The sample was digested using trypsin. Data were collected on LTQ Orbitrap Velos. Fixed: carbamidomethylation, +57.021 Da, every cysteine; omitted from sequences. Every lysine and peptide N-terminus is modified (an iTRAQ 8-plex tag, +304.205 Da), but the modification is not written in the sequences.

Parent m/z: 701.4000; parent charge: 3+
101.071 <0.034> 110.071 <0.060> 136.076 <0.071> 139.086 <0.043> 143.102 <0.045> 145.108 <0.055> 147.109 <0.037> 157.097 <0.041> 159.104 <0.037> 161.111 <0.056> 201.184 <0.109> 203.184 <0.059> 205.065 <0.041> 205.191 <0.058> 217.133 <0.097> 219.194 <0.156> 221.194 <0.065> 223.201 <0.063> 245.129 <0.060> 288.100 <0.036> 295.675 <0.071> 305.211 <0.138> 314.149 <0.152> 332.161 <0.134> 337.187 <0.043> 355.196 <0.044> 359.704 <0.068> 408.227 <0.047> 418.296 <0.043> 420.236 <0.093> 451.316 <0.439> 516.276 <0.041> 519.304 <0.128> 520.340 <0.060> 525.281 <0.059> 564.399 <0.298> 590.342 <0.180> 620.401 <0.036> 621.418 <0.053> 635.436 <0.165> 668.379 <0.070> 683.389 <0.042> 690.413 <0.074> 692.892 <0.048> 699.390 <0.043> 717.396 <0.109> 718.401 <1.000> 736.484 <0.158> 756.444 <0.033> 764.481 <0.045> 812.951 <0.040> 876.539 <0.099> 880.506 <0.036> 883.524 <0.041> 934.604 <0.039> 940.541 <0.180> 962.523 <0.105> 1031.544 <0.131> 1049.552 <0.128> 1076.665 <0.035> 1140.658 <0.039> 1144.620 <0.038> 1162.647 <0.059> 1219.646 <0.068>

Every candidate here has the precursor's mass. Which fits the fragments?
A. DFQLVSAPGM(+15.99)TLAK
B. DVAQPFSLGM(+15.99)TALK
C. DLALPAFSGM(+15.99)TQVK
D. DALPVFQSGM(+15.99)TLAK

B - DVAQPFSLGM(+15.99)TALK. Ion matches (b and y): 9 for A, 15 for B, 2 for C and 8 for D.

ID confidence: confident
Peaks accounted for:
| m/z | ion |
|---|---|
| 451.316 | y1 |
| 564.399 | y2 |
| 635.436 | y3 |
| 736.484 | y4 |
| 883.524 | y5 |
| 940.541 | y6 |
| 1140.658 | y8 |
| 692.892 | y10^2 |
| 420.236 | b1 |
| 519.304 | b2 |
| 590.342 | b3 |
| 718.401 | b4 |
| 962.523 | b6 |
| 1049.552 | b7 |
| 1219.646 | b9 |
| 876.539 | y6-64 |
| 1031.544 | b7-18 |
| 1144.620 | b8-18 |
| 205.065 | internal GM(+15.99) |
| 217.133 | internal PF-28 |
| 245.129 | internal PF |
| 314.149 | internal PFS-18 |
| 332.161 | internal PFS |
| 101.071 | immonium Q |
| 305.211 | cleaved tag |